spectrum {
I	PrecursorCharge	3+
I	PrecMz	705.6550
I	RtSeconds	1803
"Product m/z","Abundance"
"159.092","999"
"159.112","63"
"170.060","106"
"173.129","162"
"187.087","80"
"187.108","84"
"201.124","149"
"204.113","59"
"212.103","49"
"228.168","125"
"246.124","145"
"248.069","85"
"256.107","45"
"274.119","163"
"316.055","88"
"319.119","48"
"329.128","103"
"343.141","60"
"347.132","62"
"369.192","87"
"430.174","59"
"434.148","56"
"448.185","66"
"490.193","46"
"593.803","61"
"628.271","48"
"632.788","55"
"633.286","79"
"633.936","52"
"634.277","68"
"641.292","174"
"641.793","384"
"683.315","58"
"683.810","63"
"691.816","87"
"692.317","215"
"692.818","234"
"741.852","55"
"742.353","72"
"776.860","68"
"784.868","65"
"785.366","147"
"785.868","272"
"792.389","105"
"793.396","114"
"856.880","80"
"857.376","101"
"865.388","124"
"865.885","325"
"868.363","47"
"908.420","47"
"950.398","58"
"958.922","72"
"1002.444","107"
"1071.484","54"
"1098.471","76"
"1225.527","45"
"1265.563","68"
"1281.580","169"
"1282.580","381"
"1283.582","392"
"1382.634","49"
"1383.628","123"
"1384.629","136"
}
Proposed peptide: ISWC(+57.02)SVTPNYDHHGAWK(+57.02) (prob. 0.30) / ISWC(+57.02)SVTPNYDH(+57.02)HGAWK (prob. 0.05) / ISWC(+57.02)SVTPNYDHH(+57.02)GAWK (prob. 0.05)
Localization is not certain.
Peak identities (best match):
159.092 → immonium W
173.129 → a2
187.108 → y1-NH3
201.124 → b2
369.192 → b3-H2O
434.148 → internal-SWC(+57.02)
448.185 → internal-C(+57.02)SVT
490.193 → internal-PNYD
641.292 → y10 2+
691.816 → y11 2+
784.868 → y13 2+
792.389 → y6
1281.580 → y10
1382.634 → y11

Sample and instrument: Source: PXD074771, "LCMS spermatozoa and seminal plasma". The sample was taken from Equus caballus. Conditions of this sample: material: seminal plasma. Protease used: trypsin. Acquisition details: instrument Q Exactive HF, fragmentation HCD.